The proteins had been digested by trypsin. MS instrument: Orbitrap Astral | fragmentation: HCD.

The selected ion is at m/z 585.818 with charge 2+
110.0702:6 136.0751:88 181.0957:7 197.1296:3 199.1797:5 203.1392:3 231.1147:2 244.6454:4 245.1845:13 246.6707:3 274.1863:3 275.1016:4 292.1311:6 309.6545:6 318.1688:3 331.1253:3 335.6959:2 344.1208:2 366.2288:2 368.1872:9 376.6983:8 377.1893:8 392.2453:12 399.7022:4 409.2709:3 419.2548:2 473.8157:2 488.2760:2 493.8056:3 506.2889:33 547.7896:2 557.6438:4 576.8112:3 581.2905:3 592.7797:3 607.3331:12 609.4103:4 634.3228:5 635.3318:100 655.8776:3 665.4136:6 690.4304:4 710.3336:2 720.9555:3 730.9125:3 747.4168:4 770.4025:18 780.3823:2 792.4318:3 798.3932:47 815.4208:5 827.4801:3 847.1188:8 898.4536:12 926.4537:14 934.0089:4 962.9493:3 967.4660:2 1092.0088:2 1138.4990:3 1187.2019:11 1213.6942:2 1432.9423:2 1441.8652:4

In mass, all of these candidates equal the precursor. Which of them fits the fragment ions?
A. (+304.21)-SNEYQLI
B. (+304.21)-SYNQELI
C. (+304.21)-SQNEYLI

(A)

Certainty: 0.90
Peak identities: 635.3318 [b3] | 136.0751 [imm. Y] | 798.3932 [b4] | 506.2889 [b2] | 770.4025 [a4] | 926.4537 [b5] | 245.1845 [y2] | 898.4536 [a5] | 392.2453 [b1] | 607.3331 [a3] | 292.1311 [internal YQ] | 576.8112 [parent-H2O++] | 488.2760 [b2-H2O] | 780.3823 [b4-H2O]